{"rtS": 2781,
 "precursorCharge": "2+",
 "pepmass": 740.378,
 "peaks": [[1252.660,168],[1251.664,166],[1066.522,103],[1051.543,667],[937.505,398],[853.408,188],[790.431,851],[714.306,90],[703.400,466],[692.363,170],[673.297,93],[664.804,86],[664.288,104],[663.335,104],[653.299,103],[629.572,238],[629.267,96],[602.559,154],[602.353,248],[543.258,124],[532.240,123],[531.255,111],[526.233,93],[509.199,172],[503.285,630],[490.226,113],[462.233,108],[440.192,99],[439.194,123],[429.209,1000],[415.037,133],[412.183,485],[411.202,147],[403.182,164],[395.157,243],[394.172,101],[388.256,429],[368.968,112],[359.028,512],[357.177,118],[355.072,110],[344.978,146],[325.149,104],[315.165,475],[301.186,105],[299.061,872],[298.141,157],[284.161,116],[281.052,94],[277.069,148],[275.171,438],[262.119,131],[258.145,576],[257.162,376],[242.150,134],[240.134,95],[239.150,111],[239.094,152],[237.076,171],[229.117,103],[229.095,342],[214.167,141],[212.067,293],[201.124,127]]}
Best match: NNK[Lactyl]NFSTVDIQK
Estimated confidence: 0.75
Could also be: another sequence or form (prob. 0.25)
Precursor neutral mass: 1478.741 Da
Explained peaks: 275.17 y2, 388.26 y3, 503.29 y4, 602.35 y5, 703.40 y6, 790.43 y7, 937.51 y8, 1051.54 y9, 1251.66 y10, 229.10 b2, 429.21 b3, 543.26 b4, 257.16 y2-H2O, 258.15 y2-NH3, 212.07 b2-NH3, 411.20 b3-H2O, 412.18 b3-NH3, 526.23 b4-NH3, 673.30 b5-NH3, 201.12 int. TV, 229.12 int. DI, 242.15 int. IQ, 262.12 int. NF, 315.17 int. NK[Lactyl], 357.18 int. DIQ, 403.18 int. STVD, 462.23 int. K[Lactyl]NF, 1252.66 y10 iso1

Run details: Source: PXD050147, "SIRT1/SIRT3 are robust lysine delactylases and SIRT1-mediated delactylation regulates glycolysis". The biological material was derived from Homo sapiens. Sample details: strain: HepG2; material: cells; health: hepatoblastoma; genotype: SIRT1 knockout; extract: lysine lactylation peptide enrichment (pan anti-Kla). Proteins were subjected to digestion with trypsin. The instrument in this experiment was Q Exactive HF; ions were fragmented by HCD.